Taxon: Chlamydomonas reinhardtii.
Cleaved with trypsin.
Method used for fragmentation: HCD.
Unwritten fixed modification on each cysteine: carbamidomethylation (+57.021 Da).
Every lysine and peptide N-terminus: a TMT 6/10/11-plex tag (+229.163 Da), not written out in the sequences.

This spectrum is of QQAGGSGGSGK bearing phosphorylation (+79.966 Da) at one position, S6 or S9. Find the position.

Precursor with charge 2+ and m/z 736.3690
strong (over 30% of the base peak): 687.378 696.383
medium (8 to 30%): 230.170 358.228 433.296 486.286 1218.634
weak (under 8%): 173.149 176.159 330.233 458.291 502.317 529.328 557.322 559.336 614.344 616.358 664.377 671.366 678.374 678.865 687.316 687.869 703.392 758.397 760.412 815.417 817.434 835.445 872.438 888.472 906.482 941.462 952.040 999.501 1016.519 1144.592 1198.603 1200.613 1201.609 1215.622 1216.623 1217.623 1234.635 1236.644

The observation of b6 at 758.397, b7 at 815.417 and b8 at 872.438 is consistent with S9 and inconsistent with S6. The peptide is QQAGGSGGS(+79.97)GK, with the modification on S9.

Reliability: 99%
Marked peaks: 230.170 whole tag | 330.233 a1 | 358.228 b1 | 433.296 y2 | 458.291 a2 | 486.286 b2 | 502.317 y3-H3PO4 | 529.328 a3 | 557.322 b3 | 559.336 y4-H3PO4 | 614.344 b4 | 616.358 y5-H3PO4 | 671.366 b5 | 687.378 p-H3PO4 2+ | 703.392 y6-H3PO4 | 758.397 b6 | 760.412 y7-H3PO4 | 815.417 b7 | 817.434 y8-H3PO4 | 872.438 b8 | 888.472 y9-H3PO4 | 941.462 b9-H3PO4